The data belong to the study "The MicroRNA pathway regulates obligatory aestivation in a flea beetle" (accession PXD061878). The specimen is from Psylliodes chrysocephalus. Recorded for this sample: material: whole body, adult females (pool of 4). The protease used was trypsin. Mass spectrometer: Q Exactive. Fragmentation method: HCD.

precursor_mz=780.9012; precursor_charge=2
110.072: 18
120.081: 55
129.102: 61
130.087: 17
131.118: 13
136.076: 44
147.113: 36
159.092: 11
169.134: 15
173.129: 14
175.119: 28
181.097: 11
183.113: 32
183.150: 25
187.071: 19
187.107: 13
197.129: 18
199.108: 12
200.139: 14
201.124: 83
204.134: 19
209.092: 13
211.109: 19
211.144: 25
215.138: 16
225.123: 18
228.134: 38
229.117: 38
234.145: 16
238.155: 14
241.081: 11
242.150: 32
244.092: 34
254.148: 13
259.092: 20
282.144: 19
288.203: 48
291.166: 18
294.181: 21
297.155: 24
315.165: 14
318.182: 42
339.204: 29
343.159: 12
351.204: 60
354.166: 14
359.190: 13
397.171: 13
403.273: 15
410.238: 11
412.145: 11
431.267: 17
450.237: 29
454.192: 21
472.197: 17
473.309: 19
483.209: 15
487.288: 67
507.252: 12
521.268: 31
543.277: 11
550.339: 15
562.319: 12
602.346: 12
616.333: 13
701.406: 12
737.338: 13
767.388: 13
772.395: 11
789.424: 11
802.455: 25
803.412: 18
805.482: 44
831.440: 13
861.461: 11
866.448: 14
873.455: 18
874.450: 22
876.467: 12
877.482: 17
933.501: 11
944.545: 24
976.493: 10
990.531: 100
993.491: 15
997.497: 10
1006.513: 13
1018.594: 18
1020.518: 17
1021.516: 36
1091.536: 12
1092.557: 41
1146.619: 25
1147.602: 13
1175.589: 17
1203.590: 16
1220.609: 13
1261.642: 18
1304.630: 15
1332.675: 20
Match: EVADGVGMTVENLVK
Assignment confidence: 99%
Formula: C66H113N17O24S
Monoisotopic mass: 1559.7865 Da
Precursor error: +0.9 ppm
Bonds covered: 11 of 14
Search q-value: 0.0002
Protein: DNA damage-binding protein 1 (PSYICH_LOCUS14499, A0A9P0GG15)
Species: Psylliodes chrysocephalus
Order not shown by the fragments: E1-V2, N12-V14
Ion assignments:
y1 147.113
y4 473.309
y5 602.346
y6 701.406
y7 802.455
y8 933.501
y9 990.531
y11 1146.619
y12 1261.642
y13 1332.675
b2 229.117
b5 472.197
y1-H2O 129.102
y1-NH3 130.087
b2-H2O 211.109
b3-H2O 282.144
b4-H2O 397.171
b5-H2O 454.192
a2 201.124
p-NH3^2+ 772.395
int ADG 244.092
int VEN 343.159